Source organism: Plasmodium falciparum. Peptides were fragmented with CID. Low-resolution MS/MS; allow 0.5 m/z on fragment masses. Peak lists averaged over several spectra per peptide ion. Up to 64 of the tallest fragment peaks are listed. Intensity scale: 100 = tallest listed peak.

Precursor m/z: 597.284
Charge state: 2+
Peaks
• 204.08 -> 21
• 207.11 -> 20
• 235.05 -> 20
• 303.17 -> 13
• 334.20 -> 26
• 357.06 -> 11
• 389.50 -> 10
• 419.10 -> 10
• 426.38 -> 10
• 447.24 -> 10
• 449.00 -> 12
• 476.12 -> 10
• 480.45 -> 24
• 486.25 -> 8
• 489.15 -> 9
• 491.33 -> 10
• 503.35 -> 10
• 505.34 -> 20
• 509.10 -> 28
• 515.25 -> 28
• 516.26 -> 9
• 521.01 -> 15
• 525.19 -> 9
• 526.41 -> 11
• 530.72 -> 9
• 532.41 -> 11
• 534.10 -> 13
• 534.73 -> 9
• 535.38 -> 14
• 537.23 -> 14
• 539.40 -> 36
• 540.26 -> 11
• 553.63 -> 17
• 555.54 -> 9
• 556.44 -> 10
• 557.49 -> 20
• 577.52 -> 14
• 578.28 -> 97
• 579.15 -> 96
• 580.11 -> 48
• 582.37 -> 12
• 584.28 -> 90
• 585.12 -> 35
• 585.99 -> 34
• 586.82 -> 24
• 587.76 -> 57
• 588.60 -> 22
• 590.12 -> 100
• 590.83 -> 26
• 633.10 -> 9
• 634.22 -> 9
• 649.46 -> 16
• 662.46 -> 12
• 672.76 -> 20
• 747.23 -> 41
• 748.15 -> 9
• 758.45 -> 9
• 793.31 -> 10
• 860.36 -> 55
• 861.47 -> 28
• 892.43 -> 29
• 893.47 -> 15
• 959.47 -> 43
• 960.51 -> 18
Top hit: SFVLNS(ph)YVGK - 0.99
Monoisotopic mass: 1192.5529 Da
Residues whose order the peaks leave open: S1-F2, S6-Y7, G9-K10
Annotated peaks: 204.08 (y2) | 303.17 (y3) | 633.10 (y5) | 747.23 (y6) | 860.36 (y7) | 959.47 (y8) | 480.45 (y8++) | 235.05 (b2) | 334.20 (b3) | 447.24 (b4) | 793.31 (b7-H3PO4) | 892.43 (b8-H3PO4) | 207.11 (a2) | 748.15 (y6 M+1) | 893.47 (b8-H3PO4 M+1) | 960.51 (y8 M+1)